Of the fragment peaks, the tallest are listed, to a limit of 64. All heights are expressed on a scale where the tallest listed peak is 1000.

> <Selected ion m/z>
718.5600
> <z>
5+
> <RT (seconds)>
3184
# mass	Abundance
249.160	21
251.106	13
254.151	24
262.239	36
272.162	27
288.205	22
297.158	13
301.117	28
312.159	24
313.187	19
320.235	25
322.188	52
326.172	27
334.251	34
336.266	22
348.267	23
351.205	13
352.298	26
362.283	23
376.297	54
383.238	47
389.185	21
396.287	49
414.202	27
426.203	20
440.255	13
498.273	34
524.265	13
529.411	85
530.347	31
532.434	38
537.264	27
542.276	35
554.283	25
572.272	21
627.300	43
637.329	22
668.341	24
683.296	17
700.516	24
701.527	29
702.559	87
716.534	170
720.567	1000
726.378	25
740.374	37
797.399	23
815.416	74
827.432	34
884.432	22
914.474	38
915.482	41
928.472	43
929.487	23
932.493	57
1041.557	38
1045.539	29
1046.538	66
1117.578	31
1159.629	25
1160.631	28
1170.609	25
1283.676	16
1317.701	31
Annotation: 383.238 y3 | 498.273 y4 | 627.300 y5 | 726.378 y6 | 827.432 y7 | 928.472 y8 | 1041.557 y9 | 1170.609 y10 | 1283.676 y11 | 440.255 b4 | 554.283 b5 | 740.374 b6 | 797.399 b7 | 884.432 b8 | 537.264 b5-NH3 | 313.187 a3
Candidate sequences: {"KPDVNWGSSTQALSYVSALDN[Deamidated]ALELTTVEDHVK": 0.45, "KPDVNWGSSTQ[Deamidated]ALSYVSALDNALELTTVEDHVK": 0.35, "KPDVNWGSSTQALSYVSALDNALELTTVEDHVK at M+1": 0.05}

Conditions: Origin (species): Homo sapiens. Conditions of this sample: material: urinary exosomes. The proteins were cleaved with trypsin. Fragmentation was carried out by HCD.